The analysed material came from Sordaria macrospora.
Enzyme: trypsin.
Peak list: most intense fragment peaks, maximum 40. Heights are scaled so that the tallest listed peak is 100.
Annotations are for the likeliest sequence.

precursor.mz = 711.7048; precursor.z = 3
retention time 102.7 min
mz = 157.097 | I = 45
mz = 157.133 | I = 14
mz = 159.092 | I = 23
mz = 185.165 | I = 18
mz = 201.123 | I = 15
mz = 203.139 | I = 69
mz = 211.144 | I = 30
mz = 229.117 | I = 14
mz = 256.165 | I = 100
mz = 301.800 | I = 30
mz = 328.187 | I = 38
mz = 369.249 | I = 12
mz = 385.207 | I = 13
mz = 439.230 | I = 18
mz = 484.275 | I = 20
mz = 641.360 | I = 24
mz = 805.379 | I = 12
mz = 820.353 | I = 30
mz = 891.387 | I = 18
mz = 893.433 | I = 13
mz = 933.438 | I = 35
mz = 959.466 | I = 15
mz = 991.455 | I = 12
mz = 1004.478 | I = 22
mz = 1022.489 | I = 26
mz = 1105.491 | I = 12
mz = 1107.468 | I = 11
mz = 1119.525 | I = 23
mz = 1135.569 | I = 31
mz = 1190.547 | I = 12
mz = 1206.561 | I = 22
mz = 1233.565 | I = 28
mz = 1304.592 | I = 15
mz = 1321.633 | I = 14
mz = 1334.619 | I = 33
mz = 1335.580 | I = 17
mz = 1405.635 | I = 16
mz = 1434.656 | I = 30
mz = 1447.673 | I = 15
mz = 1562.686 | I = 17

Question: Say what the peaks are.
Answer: 203.139 = y2 +AL; 641.360 = y7; 1022.489 = y10 +EDH; 1135.569 = y11 +L; 157.097 = b2 +GV; 256.165 = b3 +V; 369.249 = b4 +L; 484.275 = b5 +D; 1004.478 = y10-H2O; 201.123 = internal LD-CO; 229.117 = internal LD; 328.187 = internal VLD; 439.230 = internal PGGVQ; 159.092 = imm. W

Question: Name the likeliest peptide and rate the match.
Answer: GVVLDLTNWLEDHPGGVQAL (confidence 99%)

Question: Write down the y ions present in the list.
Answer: y2, y7, y10 and y11.